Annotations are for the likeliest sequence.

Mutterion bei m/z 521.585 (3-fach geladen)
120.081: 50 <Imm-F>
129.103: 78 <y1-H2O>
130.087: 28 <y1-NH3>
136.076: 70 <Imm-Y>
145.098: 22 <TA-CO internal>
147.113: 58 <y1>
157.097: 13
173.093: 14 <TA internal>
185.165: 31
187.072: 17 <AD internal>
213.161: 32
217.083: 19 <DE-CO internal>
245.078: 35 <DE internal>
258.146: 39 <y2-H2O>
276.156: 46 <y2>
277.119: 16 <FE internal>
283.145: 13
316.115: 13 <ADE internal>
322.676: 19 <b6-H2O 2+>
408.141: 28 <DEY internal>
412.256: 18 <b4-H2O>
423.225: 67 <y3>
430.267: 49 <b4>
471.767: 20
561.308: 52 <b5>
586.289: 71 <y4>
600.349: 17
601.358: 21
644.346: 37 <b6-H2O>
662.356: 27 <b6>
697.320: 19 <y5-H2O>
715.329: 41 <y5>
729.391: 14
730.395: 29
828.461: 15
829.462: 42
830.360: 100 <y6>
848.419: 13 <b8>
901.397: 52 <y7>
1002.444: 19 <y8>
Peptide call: KLSTMTADEYFEK (very strong, 99%)
Molecular formula: C69H107N15O24S; Calculated mass: 1561.7334 Da; Share of listed intensity explained: 82%; Observed mass: 1561.733 Da; Order not fixed by the main ion series: K1-T4

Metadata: The sample is from Arabidopsis thaliana. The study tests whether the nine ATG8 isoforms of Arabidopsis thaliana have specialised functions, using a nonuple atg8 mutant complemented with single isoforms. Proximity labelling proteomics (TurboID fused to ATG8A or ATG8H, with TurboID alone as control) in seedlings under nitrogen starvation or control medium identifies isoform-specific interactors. Sample details: strain: Col-0; material: seedlings, 7-day-old; extract: streptavidin pull-down of biotinylated proteins, on-bead trypsin digest. For digestion, trypsin was used. Peptides were fragmented with HCD and the spectra were recorded on Orbitrap Exploris 480.